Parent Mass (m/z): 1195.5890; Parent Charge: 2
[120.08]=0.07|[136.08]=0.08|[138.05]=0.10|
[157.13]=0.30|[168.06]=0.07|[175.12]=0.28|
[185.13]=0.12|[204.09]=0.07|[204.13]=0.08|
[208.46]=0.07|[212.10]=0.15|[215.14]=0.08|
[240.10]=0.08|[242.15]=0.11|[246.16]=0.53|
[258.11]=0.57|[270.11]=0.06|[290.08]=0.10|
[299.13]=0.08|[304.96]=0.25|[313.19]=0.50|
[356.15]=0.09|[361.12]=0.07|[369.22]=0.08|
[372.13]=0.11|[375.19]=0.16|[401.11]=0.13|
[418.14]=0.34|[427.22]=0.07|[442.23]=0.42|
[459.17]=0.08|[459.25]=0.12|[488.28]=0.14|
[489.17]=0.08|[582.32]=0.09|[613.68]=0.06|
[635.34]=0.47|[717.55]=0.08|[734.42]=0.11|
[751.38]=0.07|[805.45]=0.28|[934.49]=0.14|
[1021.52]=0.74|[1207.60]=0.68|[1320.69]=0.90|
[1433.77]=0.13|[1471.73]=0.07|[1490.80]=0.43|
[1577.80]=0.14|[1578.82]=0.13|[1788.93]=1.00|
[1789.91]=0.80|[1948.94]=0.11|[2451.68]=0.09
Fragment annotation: 120.08 (immonium F) | 157.13 (a2) | 175.12 (y1) | 185.13 (b2) | 212.10 (internal PN) | 242.15 (internal LQ) | 246.16 (y2) | 258.11 (internal QE) | 290.08 (internal EC(cam)) | 299.13 (internal PNS) | 313.19 (b3) | 372.13 (internal C(cam)PN) | 375.19 (y3) | 418.14 (internal QEC(cam)) | 442.23 (b4) | 488.28 (y4) | 582.32 (internal PNSGIL) | 635.34 (y5) | 734.42 (y6) | 805.45 (y7) | 934.49 (y8) | 1021.52 (y9) | 1207.60 (y10) | 1320.69 (y11) | 1433.77 (y12) | 1490.80 (y13) | 1788.93 (y16) | 1948.94 (y17)
Best candidate: ALQEC(cam)PNSGILWSEAVFLEAR
Confidence: firm
Modified residues: carbamidomethylation on C5; Calculated mass: 2389.1736 Da; Matched intensity: 74%; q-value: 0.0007; From protein: Pre-mRNA-processing factor 6 (Prpf6, Q91YR7); Residues: 803-823; Organism: Mus musculus; Precursor neutral mass: 2389.163 Da; Order not shown by the fragments: A1-L2, P6-S8

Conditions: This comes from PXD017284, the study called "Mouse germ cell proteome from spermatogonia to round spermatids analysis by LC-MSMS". The specimen is from Mus musculus. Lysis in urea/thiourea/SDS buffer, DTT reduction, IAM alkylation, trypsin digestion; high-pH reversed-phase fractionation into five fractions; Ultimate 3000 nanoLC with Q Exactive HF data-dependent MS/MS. Experimental condition: material: male germ cells; fraction: fraction 3. Proteins were subjected to digestion with trypsin. The mass spectrometer used was Q Exactive HF, with HCD as the fragmentation method.